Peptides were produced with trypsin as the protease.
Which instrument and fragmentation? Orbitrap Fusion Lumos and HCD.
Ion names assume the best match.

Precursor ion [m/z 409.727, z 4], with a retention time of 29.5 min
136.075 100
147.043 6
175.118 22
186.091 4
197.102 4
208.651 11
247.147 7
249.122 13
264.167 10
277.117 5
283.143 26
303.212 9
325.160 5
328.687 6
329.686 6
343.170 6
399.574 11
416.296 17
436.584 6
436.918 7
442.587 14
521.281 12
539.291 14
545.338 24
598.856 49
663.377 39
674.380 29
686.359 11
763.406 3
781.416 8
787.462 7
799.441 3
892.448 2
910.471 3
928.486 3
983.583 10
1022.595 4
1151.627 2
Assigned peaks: y1 at 175.12 | y2 at 303.21 | y3 at 416.30 | y3++ at 208.65 | y4 at 545.34 | y5 at 674.38 | y6 at 787.46 | y8 at 983.58 | y10++ at 598.86 | y10+++ at 399.57 | y11++ at 663.38 | y11+++ at 442.59 | y4-H2O++ at 264.17 | y5-H2O++ at 328.69 | a2 at 283.14 | int. FE-CO at 249.12 | int. FE at 277.12 | int. EGR-H2O at 325.16 | int. EGR at 343.17 | Imm-Y at 136.08
Best hit: YFEGRPVIEELKR
Confidence: 0.99
Alternatives: none in contention
Molecular formula: C75H118N20O21; Theoretical neutral mass: 1634.8780 Da; Intensity explained: 80%; Bond coverage: 9 of 12; Neutral mass: 1634.879 Da; Residues the ladder does not order: Y1-F2, G4-R5, P6-V7